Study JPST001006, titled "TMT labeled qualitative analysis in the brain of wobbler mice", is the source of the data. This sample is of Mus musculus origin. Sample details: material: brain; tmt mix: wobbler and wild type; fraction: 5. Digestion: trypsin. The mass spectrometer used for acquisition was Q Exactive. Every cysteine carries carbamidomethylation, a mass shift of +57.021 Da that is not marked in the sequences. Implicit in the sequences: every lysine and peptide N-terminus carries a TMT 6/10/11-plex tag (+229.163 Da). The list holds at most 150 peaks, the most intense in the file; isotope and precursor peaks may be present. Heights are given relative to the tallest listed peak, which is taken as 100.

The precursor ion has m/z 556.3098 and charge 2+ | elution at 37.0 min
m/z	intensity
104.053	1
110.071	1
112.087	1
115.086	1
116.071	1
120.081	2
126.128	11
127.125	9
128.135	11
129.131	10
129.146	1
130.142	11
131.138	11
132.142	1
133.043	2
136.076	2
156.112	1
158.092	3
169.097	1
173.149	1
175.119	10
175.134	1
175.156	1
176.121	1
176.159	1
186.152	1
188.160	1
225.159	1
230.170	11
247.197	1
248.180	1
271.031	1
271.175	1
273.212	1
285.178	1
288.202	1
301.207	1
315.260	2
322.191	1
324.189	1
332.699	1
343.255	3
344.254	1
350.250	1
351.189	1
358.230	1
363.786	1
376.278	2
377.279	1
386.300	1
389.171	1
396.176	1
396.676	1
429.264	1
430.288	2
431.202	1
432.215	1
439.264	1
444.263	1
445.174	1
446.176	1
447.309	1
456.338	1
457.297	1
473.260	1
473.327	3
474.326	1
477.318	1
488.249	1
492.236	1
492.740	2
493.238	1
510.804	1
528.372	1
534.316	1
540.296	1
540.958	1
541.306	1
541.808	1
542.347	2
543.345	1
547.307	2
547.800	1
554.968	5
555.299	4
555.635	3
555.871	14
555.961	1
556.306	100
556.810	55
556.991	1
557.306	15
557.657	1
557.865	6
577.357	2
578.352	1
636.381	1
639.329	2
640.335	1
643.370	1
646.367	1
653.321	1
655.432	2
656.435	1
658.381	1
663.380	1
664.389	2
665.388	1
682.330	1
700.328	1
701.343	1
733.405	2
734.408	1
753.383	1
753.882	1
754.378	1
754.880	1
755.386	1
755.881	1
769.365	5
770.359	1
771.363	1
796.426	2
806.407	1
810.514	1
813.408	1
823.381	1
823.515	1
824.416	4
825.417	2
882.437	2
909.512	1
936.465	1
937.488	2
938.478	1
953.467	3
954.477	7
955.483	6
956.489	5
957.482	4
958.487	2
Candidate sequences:
#1 LSFSCLR (probable)
Calculated monoisotopic mass: 1110.6059 Da
Precursor mass error: -0.7 ppm
Matched intensity: 66%
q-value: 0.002
Taxon: Mus musculus
Observed mass: 1110.605 Da
Residues the ladder does not order: none
Identified fragments: 175.119 -> y1; 288.202 -> y2; 682.330 -> y5; 769.365 -> y6; 343.255 -> b1; 430.288 -> b2; 577.357 -> b3; 664.389 -> b4; 824.416 -> b5; 937.488 -> b6; 158.092 -> y1-17; 271.175 -> y2-17; 431.202 -> y3-17; 646.367 -> b4-18; 806.407 -> b5-18; 315.260 -> a1; 796.426 -> a5; 909.512 -> a6; 547.307 -> prec-18(2+); 547.800 -> prec-17(2+); 556.306 -> prec(2+); 112.087 -> R-17 immonium; 120.081 -> F immonium; 133.043 -> C(cam) immonium; 230.170 -> intact tag; 126.128 -> reporter; 127.125 -> reporter; 128.135 -> reporter; 129.131 -> reporter; 130.142 -> reporter; 131.138 -> reporter; 132.142 -> reporter+i; 176.121 -> y1+i; 556.810 -> prec(2+)+i; 665.388 -> b4+i; 825.417 -> b5+i